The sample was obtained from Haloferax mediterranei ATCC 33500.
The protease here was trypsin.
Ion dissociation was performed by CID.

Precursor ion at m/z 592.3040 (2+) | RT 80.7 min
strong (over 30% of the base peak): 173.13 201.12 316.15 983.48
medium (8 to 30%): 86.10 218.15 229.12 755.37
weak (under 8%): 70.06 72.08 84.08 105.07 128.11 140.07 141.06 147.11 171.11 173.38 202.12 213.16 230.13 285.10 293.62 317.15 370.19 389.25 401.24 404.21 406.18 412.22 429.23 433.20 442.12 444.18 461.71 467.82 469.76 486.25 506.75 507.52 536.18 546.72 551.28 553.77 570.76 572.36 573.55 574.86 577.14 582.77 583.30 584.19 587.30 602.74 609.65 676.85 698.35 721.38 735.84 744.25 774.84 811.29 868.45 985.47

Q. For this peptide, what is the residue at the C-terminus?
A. Lysine (K).

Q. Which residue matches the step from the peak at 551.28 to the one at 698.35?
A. The spacing comes out at 147.07. That corresponds to phenylalanine (F), residue mass 147.07.

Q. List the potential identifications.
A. SIDLGFFGEAK, probability 0.99

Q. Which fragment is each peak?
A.
| m/z | ion |
|---|---|
| 84.08 | imm K-NH3 |
| 86.10 | imm L/I |
| 147.11 | y1 |
| 173.13 | a2 |
| 201.12 | b2 |
| 218.15 | y2 |
| 229.12 | ID internal |
| 316.15 | b3 |
| 401.24 | a4 |
| 404.21 | y4 |
| 429.23 | b4 |
| 486.25 | b5 |
| 551.28 | y5 |
| 583.30 | precursor-H2O++ |
| 698.35 | y6 |
| 755.37 | y7 |
| 868.45 | y8 |
| 983.48 | y9 |

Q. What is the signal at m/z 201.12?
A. m/z 201.12 is due to b2, that is, the first 2 residues (SI), charge 1+.